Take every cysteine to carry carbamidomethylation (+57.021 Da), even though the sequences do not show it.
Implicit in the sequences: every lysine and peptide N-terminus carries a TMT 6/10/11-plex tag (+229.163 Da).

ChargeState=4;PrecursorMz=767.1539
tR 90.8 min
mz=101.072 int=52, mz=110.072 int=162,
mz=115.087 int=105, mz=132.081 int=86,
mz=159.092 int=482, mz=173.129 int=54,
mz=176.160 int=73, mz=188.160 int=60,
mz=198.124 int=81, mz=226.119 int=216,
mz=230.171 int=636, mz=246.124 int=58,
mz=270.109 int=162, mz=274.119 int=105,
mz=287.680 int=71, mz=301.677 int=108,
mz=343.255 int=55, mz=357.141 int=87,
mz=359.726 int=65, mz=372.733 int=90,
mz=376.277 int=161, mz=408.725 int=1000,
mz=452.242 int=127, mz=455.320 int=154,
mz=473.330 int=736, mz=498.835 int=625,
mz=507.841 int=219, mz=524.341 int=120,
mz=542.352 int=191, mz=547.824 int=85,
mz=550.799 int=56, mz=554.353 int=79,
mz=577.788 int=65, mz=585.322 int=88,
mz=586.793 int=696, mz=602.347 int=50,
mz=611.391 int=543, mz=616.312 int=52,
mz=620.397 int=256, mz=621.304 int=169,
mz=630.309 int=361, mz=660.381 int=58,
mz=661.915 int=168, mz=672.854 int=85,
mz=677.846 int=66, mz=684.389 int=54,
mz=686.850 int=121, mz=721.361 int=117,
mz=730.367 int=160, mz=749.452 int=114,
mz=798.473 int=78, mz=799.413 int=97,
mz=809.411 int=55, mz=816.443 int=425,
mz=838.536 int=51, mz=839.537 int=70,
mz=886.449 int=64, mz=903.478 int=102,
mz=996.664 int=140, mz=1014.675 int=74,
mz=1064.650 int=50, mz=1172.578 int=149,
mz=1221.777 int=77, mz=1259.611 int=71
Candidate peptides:
  RSEVDSPGDSLSWTPQPKS(ph)PK (0.99)
Modified residues: phosphorylation on S19 | Mass error: +0.8 ppm | Intensity explained: 81% | Bonds covered: 11 of 20
Fragment ions: imm. Q 101.072, imm. W 159.092, int PQ-CO 198.124, int PQ 226.119, cleaved tag 230.171, int SW-CO 246.124, int PGD 270.109, int SW 274.119, b3^2 301.677, int DSPG 357.141, y1 376.277, b5^2 408.725, b6^2 452.242, y2-H2O 455.320, y2 473.330, y5-H3PO4^2 498.835, y3-H3PO4 542.352, y5^2 547.824, b9-H2O^2 577.788, b3-NH3 585.322, b9^2 586.793, b3 602.347, y7-H3PO4^2 611.391, b10-H2O^2 621.304, b10^2 630.309, y7^2 660.381, y8-H3PO4^2 661.915, b11-H2O^2 677.846, b4-NH3 684.389, b11^2 686.850, b12-H2O^2 721.361, b12^2 730.367, y10-H3PO4^2 798.473, b5-NH3 799.413, b5 816.443, b6-NH3 886.449, b6 903.478, y5-H3PO4 996.664, b9 1172.578, y7-H3PO4 1221.777, b10 1259.611

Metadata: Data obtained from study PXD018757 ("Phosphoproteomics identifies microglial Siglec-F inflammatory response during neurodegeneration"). Species: Mus musculus. Conditions of this sample: method: TMT labelled, phosphopeptide enrichment, LC-MS/MS. Digestion was done with trypsin. Dissociation method: HCD.